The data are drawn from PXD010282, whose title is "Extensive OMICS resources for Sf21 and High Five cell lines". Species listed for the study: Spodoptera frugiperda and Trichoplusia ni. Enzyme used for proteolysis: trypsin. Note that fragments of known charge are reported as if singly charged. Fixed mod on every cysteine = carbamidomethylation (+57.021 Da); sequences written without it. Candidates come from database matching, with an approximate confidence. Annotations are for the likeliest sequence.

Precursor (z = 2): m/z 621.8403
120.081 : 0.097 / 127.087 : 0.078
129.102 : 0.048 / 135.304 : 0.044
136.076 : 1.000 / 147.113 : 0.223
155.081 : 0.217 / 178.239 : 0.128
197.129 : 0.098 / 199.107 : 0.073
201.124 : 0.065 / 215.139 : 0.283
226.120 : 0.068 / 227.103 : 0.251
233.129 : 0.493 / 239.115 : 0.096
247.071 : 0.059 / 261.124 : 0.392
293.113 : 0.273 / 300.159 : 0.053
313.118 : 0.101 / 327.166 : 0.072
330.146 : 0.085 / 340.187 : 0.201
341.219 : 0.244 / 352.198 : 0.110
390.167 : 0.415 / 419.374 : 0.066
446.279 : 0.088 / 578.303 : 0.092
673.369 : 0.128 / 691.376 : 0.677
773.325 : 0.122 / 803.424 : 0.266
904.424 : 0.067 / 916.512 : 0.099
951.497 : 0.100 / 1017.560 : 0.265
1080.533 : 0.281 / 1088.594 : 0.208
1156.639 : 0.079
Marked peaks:
* 127.087 = a2+
* 129.102 = y1-H2O+
* 147.113 = y1+
* 155.081 = b2+
* 226.120 = b3+
* 327.166 = b4+
* 446.279 = y3+
* 803.424 = y6+
* 916.512 = y7+
* 1017.560 = y8+
* 1088.594 = y9+
Top hit: GPATLEIDWIK, very strong
Chemical formula: C58H91N13O17 | Calculated monoisotopic mass: 1241.6656 Da | Share of listed intensity explained: 21% | Backbone bonds with an ion: 6 of 10 | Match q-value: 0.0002 | Protein: Uncharacterized protein LOC113501462 isoform X1 (LOC113501462, A0A7E5WCP2) | Location: 198-208 | Taxon: Trichoplusia ni | Residues the ladder does not order: G1-P2, E6-D8, W9-I10